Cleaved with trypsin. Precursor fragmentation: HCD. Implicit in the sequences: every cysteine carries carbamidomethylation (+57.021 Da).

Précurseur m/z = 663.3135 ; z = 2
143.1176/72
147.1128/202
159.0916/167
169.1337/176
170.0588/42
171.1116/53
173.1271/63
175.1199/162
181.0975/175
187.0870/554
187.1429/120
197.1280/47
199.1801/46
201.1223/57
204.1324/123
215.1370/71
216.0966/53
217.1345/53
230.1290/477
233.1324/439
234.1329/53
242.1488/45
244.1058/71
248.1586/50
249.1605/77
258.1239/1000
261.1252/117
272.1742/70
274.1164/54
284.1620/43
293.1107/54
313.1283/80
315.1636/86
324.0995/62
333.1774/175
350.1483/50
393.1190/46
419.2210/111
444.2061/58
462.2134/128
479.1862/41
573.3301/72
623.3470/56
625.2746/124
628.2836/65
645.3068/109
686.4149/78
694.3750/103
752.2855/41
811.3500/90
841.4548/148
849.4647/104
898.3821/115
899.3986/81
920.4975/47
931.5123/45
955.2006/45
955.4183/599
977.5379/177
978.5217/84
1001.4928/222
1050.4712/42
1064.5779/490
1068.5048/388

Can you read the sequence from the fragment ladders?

With m/z 663.3135 and charge 2+, the precursor has a neutral mass of 1324.612 Da.

y ions, from the C-terminus, starting at water plus a proton (19.018):
y1 147.1128: +128.0950 = K
y2 204.1324: +57.0196 = G
y3 333.1774: +129.0450 = E
y4 462.2134: +129.0360 = E
y5 625.2746: +163.0612 = Y
y6 811.3500: +186.0754 = W
y7 898.3821: +87.0321 = S
y8 955.4183: +57.0362 = G
y9 1068.5048: +113.0865 = L/I
Subtracting the last y ion from MH+: 257.11 = perhaps A + W, or E + Q (order unknown)

The steps fix [257.11]LGSWYEEGK, where a mass stands for residues that they leave open. L is written for L/I.

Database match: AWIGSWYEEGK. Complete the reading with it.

AW accounts for the 257.11 gap (calc. 257.116).
Calculated mass 1324.609 Da; observed 1324.612 Da.

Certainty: confident, 99%
Fragment assignments: 147.1128: y1+ +K, 204.1324: y2+ +G, 333.1774: y3+ +E, 462.2134: y4+ +E, 625.2746: y5+ +Y, 811.3500: y6+ +W, 898.3821: y7+ +S, 955.4183: y8+ +G, 1068.5048: y9+ +I, 258.1239: b2+ +AW, 315.1636: y3-H2O+, 444.2061: y4-H2O+, 1050.4712: y9-H2O+, 230.1290: a2+, 143.1176: int IG-CO, 171.1116: int IG, 274.1164: int SW, 293.1107: int YE, 350.1483: int WY, 159.0916: immonium W